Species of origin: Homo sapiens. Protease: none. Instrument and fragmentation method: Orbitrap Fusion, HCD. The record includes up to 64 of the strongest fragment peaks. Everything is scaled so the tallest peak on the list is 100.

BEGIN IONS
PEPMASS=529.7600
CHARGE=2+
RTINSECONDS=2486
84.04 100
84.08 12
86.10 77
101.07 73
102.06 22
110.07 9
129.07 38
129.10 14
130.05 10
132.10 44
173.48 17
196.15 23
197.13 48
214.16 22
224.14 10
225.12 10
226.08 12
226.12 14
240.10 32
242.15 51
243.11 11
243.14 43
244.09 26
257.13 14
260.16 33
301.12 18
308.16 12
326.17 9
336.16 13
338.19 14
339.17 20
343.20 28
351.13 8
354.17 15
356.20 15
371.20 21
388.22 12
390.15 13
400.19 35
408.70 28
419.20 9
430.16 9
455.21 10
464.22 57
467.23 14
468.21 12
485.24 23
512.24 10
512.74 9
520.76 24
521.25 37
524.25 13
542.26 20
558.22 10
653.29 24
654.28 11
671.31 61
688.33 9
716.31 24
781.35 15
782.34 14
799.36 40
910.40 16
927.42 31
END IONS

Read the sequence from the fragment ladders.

Converting the precursor at m/z 529.7600 (2+) to neutral mass gives 1057.505 Da.

y ions in order from the C-terminus, measured from water plus a proton (19.018):
y1 132.10: +113.08 = L/I
y2 260.16: +128.06 = Q
y3 388.22: +128.06 = Q
What remains between the final y ion and the whole peptide (MH+)? 670.29 = a gap of unknown composition

b ladder as read from the N-terminus, with a proton (1.007) as the base:
b2 242.15: +241.14 = a mass that would fit L/I + Q
b3 356.20: +114.05 = N
b4 485.24: +129.04 = E
b5 542.26: +57.02 = G
b6 671.31: +129.05 = E
b7 799.36: +128.05 = Q
b8 927.42: +128.06 = Q
Last b ion to MH+ minus water: 113.08 = L/I

Reading, N- to C-terminus: <gap 241.14>NEGEQQL (unresolved stretches are given as masses). L is written for L/I.

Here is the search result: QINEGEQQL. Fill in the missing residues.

QI weighs 241.143, for the gap of 241.14.
Peptide mass: 1057.504 Da (calculated).

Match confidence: 99%
Matched peaks: 84.04 [imm. E-H2O] | 86.10 [imm. L/I] | 101.07 [a1] | 102.06 [imm. E] | 132.10 [y1] | 214.16 [a2] | 224.14 [b2-H2O] | 225.12 [b2-NH3] | 226.08 [internal NE-H2O] | 242.15 [b2] | 243.14 [y2-NH3] | 244.09 [internal NE] | 257.13 [internal QQ] | 260.16 [y2] | 301.12 [internal NEG] | 338.19 [b3-H2O] | 339.17 [b3-NH3] | 356.20 [b3] | 371.20 [y3-NH3] | 388.22 [y3] | 430.16 [internal NEGE] | 467.23 [b4-H2O] | 468.21 [b4-NH3] | 485.24 [b4] | 520.76 [prec-H2O^2+] | 521.25 [prec-NH3^2+] | 524.25 [b5-H2O] | 542.26 [b5] | 653.29 [b6-H2O] | 654.28 [b6-NH3] | 671.31 [b6] | 781.35 [b7-H2O] | 782.34 [b7-NH3] | 799.36 [b7] | 910.40 [b8-NH3] | 927.42 [b8]